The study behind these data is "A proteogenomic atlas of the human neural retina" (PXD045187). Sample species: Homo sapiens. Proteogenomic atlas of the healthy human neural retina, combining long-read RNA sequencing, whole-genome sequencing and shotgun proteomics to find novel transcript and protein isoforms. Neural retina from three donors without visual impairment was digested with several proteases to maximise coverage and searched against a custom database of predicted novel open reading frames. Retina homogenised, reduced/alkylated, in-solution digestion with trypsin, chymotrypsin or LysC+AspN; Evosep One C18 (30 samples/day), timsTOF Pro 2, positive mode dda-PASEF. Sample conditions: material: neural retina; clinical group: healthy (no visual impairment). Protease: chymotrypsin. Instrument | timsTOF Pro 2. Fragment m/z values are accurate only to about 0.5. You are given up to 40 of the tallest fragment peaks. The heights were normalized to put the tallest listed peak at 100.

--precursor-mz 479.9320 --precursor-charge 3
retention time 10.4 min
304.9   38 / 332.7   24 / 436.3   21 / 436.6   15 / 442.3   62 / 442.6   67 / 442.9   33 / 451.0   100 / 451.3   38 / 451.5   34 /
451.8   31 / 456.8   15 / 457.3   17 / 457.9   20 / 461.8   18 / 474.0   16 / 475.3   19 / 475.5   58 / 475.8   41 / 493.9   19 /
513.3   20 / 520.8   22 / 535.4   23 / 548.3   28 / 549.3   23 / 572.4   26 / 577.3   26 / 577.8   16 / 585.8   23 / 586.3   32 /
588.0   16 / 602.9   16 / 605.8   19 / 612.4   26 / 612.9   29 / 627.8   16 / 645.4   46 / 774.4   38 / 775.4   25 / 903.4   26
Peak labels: b5²⁺ 332.7, b10³⁺ 436.6, b7²⁺ 461.8, precursor-H2O³⁺ 474.0, y8²⁺ 520.8, b4 535.4, y9²⁺ 577.3, y5 645.4, y6 774.4, y7 903.4
Assignment: RKIHEEEVREL - 99%
Modified residues: none; Formula: C61H104N20O20; Mass error: +0.4 ppm; Share of listed intensity explained: 21%; Backbone bonds with an ion: 7 of 10; Protein: Glial fibrillary acidic protein (GFAP, P14136); Observed mass: 1436.774 Da; Stretches of unproven order: R1-K2, V8-E10